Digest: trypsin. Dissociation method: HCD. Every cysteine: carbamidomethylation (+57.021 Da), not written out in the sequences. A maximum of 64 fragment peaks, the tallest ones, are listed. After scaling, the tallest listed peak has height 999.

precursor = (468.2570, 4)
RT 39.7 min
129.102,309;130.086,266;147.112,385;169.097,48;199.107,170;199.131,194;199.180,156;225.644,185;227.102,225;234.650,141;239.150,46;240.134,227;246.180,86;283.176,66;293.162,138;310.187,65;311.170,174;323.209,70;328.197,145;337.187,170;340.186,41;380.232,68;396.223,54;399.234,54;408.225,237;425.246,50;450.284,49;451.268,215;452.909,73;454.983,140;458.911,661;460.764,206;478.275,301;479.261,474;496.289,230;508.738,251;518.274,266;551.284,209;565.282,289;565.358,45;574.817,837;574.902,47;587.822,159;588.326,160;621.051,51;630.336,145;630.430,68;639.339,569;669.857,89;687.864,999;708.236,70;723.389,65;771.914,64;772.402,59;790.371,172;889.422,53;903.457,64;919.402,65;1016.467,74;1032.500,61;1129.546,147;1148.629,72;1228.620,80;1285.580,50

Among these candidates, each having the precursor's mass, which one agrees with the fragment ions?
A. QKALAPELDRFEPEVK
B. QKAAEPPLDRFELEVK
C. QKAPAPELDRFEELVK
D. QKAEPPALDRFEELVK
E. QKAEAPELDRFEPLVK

QKAPAPELDRFEELVK, option C.

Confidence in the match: near certain
What each peak is: y1 147.112, y2 246.180, y7^2 460.764, y8^2 518.274, y9 1148.629, y9^2 574.817, y10^2 639.339, y11^2 687.864, y11^3 458.911, y12^2 723.389, y13^2 771.914, b3 328.197, b4 425.246, b5 496.289, y1-H2O 129.102, y1-NH3 130.086, y10-H2O^2 630.336, b2-H2O 239.150, b2-NH3 240.134, b3-H2O 310.187, b3-NH3 311.170, b4-NH3 408.225, b5-H2O 478.275, b5-NH3 479.261, int AP 169.097, int PE-CO 199.107, int PE 227.102, int APAP 337.187, int PEL 340.186